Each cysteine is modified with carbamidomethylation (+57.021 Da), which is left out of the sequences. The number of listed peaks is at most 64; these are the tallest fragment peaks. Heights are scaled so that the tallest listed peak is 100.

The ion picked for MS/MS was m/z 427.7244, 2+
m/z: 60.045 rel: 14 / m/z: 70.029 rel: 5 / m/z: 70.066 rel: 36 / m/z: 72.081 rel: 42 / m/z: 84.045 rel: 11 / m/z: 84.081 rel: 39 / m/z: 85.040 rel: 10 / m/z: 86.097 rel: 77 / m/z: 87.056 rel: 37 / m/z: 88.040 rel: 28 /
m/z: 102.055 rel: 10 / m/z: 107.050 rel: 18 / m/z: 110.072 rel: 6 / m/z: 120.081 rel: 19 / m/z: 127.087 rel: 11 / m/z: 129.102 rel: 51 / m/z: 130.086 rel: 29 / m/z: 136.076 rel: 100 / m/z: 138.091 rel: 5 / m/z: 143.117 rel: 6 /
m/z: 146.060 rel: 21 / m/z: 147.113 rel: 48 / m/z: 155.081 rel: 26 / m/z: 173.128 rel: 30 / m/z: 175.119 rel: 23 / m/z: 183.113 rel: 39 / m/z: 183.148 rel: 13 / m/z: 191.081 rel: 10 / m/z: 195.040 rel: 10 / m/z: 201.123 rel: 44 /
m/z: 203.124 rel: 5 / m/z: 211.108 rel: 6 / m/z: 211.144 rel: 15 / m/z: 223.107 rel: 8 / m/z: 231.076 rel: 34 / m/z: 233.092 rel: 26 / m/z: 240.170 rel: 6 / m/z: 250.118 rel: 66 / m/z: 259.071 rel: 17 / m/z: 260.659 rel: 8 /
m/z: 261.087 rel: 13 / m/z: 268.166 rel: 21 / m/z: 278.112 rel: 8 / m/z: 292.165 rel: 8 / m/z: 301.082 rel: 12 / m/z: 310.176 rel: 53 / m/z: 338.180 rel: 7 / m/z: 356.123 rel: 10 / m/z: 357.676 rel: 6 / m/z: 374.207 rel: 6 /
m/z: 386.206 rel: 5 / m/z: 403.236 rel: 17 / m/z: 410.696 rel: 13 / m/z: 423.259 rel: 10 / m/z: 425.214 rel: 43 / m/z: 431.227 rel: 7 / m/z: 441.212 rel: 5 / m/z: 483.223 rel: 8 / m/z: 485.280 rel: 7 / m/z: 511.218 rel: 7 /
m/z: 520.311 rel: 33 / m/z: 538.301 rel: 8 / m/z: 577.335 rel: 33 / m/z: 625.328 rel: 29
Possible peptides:
#1 NYGPIYK: low, 50%
#2 NYGPLYK: low, 50%
These differ only by I and L, which have the same mass.
Peak identities, assuming the first:
136.076 → imm(Y)
86.097 → imm(L/I)
250.118 → a2
310.176 → y2
129.102 → y1-H2O
147.113 → y1
84.081 → imm(K-NH3)
87.056 → a1
70.066 → imm(P)
577.335 → y5
520.311 → y4
130.086 → y1-NH3
268.166 → int. GPI
261.087 → b2-NH3
423.259 → y3
292.165 → y2-H2O
260.659 → y4²⁺
278.112 → b2
431.227 → int. YGPI
374.207 → int. PIY

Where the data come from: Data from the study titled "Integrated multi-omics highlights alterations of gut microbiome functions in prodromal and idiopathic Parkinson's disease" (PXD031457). Proteins were digested with trypsin. The instrument was Q Exactive HF.